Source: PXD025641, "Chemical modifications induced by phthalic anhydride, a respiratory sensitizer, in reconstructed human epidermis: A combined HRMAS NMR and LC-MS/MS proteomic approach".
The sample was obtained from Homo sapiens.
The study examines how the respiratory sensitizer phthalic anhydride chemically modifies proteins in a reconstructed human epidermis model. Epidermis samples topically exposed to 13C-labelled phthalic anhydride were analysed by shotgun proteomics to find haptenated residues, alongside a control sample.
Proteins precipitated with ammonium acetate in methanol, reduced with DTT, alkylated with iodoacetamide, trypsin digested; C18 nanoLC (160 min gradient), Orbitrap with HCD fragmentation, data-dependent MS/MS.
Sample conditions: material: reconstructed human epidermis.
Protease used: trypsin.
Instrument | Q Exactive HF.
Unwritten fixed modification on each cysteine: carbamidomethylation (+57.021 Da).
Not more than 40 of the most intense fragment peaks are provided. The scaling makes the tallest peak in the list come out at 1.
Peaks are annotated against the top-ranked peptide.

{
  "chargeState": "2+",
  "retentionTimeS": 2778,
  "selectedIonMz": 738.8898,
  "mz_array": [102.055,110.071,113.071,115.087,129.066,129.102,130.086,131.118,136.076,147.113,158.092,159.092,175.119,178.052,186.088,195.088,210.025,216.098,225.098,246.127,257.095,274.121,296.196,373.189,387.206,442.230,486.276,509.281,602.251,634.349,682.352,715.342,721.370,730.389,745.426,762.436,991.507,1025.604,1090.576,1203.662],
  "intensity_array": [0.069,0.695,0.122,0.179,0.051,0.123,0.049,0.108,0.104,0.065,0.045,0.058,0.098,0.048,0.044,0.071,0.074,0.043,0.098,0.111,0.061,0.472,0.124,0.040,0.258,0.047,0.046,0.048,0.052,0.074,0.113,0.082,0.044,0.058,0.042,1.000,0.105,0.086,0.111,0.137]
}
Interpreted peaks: 110.071 imm. H, 129.102 y1-18, 130.086 y1-17, 147.113 y1, 246.127 a2, 274.121 b2, 373.189 internal CLV, 387.206 b3, 442.230 internal LVND, 486.276 b4, 509.281 y4, 682.352 y11^2, 715.342 b6, 762.436 y6, 991.507 y8, 1090.576 y9, 1203.662 y10
Ranked matches:
  ICLVNDPRPQHK: near certain, 99%
Modifications: only the fixed ones
Precursor error: -1.1 ppm
Explained intensity: 67%
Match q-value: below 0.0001
Protein match: Bleomycin hydrolase (BLMH, Q13867)
Position in protein: 268-279
Precursor neutral mass: 1475.765 Da
Order taken from the database: N5-D6, P7-R8, P9-H11